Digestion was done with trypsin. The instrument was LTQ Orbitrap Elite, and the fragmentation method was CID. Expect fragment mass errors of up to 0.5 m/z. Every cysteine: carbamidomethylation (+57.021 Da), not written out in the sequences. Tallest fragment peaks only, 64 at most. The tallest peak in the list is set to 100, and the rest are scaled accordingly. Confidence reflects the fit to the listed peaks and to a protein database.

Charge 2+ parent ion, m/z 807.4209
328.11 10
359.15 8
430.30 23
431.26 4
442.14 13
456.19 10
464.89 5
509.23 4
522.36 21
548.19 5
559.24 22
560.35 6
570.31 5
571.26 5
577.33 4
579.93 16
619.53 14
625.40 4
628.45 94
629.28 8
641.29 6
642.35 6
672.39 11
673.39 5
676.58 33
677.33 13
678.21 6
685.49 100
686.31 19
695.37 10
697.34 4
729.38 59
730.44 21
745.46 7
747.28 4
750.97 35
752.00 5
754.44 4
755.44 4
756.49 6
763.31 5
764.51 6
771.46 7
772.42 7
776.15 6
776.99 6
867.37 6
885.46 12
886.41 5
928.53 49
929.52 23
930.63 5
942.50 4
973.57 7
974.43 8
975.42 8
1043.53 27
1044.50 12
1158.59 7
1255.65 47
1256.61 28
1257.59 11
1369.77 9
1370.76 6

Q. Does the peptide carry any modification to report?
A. No.

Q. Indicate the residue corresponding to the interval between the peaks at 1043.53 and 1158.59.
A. Peak-to-peak difference 115.06; matches aspartate (D), residue mass 115.03.

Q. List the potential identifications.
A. IMNPDDKAGLEAALR (confident)

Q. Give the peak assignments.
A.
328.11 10 ?
359.15 8 ?
430.30 23 y4
431.26 4 y4 iso1
442.14 13 ?
456.19 10 b4
464.89 5 y9++
509.23 4 ?
522.36 21 y10++
548.19 5 ?
559.24 22 y5
560.35 6 y5 iso1
570.31 5 ?
571.26 5 b5
577.33 4 ?
579.93 16 y11++
619.53 14 y12-H2O++ or b12-H2O++
625.40 4 ?
628.45 94 y12++ or b12++
629.28 8 ?
641.29 6 ?
642.35 6 ?
672.39 11 y6
673.39 5 y6 iso1
676.58 33 y13-H2O++
677.33 13 ?
678.21 6 ?
685.49 100 y13++
686.31 19 b6
695.37 10 ?
697.34 4 ?
729.38 59 y7
730.44 21 y7 iso1
745.46 7 ?
747.28 4 ?
750.97 35 y14++
752.00 5 ?
754.44 4 ?
755.44 4 ?
756.49 6 ?
763.31 5 ?
764.51 6 ?
771.46 7 ?
772.42 7 ?
776.15 6 ?
776.99 6 ?
867.37 6 b8-H2O
885.46 12 b8
886.41 5 b8 iso1
928.53 49 y9
929.52 23 y9 iso1
930.63 5 ?
942.50 4 b9
973.57 7 ?
974.43 8 ?
975.42 8 ?
1043.53 27 y10
1044.50 12 y10 iso1
1158.59 7 y11
1255.65 47 y12
1256.61 28 y12 iso1
1257.59 11 ?
1369.77 9 y13
1370.76 6 y13 iso1

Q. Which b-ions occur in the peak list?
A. b4, b5, b6, b8 and b9.